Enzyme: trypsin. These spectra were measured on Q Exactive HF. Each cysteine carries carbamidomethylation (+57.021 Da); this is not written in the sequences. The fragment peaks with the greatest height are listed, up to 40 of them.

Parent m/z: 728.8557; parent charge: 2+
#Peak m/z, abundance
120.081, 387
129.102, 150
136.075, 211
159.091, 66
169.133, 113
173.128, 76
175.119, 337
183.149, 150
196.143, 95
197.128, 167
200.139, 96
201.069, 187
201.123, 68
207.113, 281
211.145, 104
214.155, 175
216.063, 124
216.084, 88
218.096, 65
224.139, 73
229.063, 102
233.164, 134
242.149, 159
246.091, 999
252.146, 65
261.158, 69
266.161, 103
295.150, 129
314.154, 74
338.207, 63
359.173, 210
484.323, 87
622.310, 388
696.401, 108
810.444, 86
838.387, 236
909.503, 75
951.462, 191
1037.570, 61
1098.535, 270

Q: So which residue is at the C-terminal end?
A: R, arginine.

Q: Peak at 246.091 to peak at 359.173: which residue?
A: The observed gap, 113.082, agrees with the residue mass of leucine or isoleucine (L/I), 113.084.

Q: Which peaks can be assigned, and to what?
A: {"175.119": "y1 +R", "622.310": "y4 +FYH", "838.387": "y6 +TD", "951.462": "y7 +I", "1098.535": "y8 +F", "246.091": "b2 +MN", "359.173": "b3 +I", "295.150": "y2-NH3", "229.063": "b2-NH3", "218.096": "a2", "233.164": "int IF-CO", "261.158": "int IF", "120.081": "immonium F", "136.075": "immonium Y"}

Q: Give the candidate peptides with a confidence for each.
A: MNIFITDFYHR (confidence 99%)